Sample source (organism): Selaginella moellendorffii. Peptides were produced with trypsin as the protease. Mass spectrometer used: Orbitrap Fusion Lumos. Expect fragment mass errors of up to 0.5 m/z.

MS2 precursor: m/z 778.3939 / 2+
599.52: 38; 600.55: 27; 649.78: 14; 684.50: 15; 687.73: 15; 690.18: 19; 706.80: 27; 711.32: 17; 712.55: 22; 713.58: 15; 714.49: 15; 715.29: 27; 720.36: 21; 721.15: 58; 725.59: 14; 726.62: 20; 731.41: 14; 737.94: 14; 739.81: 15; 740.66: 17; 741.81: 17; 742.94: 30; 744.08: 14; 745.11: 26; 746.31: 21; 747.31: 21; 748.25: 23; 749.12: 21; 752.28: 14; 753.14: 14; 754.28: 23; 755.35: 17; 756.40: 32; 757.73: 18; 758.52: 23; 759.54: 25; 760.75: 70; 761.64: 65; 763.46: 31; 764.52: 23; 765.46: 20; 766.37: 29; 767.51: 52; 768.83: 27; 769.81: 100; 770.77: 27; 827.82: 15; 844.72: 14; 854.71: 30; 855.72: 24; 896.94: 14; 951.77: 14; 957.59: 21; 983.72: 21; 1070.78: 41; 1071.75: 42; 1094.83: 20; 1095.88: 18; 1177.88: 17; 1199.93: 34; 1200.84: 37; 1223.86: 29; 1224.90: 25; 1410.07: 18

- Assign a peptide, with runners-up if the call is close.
  GSLVESEAAIHEWK (firm)

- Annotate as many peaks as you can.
  599.52 y4, 712.55 y5, 854.71 y7, 983.72 y8, 1070.78 y9, 1199.93 y10, 706.80 y12++, 844.72 b9, 1094.83 b11, 1223.86 b12, 684.50 b7-H2O, 769.81 precursor-H2O++, 1224.90 b12 iso1

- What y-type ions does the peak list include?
  y4, y5, y7, y8, y9, y10 and y12.

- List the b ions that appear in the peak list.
  b9, b11 and b12.

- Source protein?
  Heat shock 70 kDa protein 17 (SELMODRAFT_102691, D8RVG4), residues 716 to 729; it is shared, with other genes numbering 1.